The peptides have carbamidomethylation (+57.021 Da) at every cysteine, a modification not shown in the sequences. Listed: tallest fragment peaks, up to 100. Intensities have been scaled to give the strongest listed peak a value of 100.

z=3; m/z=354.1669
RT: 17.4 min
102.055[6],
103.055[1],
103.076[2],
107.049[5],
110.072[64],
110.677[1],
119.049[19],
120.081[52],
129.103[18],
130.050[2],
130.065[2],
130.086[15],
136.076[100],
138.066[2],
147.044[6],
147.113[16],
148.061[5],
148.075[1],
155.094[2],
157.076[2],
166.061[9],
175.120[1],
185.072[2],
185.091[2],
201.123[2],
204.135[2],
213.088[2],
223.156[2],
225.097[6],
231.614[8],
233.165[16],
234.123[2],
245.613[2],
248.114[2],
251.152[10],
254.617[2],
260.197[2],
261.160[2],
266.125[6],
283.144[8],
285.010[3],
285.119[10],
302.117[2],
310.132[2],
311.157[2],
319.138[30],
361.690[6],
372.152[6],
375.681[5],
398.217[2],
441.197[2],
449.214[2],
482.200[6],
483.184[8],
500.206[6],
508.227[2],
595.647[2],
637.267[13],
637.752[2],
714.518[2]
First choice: YFLHQSHE, probability 99%
PTMs: none
Calculated monoisotopic mass: 1059.4774 Da
Mass error: +1.4 ppm
Intensity explained: 71%
Protein: Ferritin heavy chain (FTH1, P02794)
Residues: 55-62
Observed mass: 1059.479 Da
Ion assignments:
102.055: immonium E
110.072: immonium H
120.081: immonium F
130.050: y1-H2O
136.076: immonium Y
148.061: y1
223.156: int. LH-CO
225.097: int. SH
233.165: int. FL-CO
251.152: int. LH
261.160: int. FL
266.125: int. HQ
283.144: a2
285.119: y2
310.132: y5-H2O++
319.138: y5++
372.152: y3
375.681: y6++
398.217: int. FLH
449.214: y7++
482.200: y4-H2O
483.184: y4-NH3
500.206: y4
637.267: y5

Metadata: The sample is from Homo sapiens. Experimental condition: method: Q Exactive, LC-MS/MS. Fragmentation used: HCD.